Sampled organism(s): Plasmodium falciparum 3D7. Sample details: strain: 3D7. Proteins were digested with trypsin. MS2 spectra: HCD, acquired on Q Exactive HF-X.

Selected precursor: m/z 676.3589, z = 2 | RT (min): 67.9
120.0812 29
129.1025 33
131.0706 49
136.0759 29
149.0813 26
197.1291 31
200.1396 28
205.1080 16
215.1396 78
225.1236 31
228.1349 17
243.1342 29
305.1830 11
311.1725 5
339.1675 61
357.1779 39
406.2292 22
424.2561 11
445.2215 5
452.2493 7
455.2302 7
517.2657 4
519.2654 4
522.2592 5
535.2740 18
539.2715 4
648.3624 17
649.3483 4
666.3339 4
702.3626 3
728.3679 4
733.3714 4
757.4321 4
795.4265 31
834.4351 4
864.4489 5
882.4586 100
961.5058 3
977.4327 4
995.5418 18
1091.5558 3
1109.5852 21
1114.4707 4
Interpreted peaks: 305.1830 = y3 +SAK | 406.2292 = y4 +T | 535.2740 = y5 +E | 648.3624 = y6 +I | 795.4265 = y7 +F | 882.4586 = y8 +S | 995.5418 = y9 +I | 1109.5852 = y10 +N | 243.1342 = b2 +EL | 357.1779 = b3 +N | 129.1025 = y1-H2O | 200.1396 = y2-H2O | 517.2657 = y5-H2O | 864.4489 = y8-H2O | 225.1236 = b2-H2O | 339.1675 = b3-H2O | 452.2493 = b4-H2O | 215.1396 = a2 | 228.1349 = int. LN | 120.0812 = immonium F
Sequences that fit: {"ELNISFIETSAK": "confident, 99%"}
Formula: C60H98N14O21
Monoisotopic mass: 1350.7031 Da
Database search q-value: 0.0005
Measured neutral mass: 1350.703 Da
Stretches of unproven order: E1-L2, S10-K12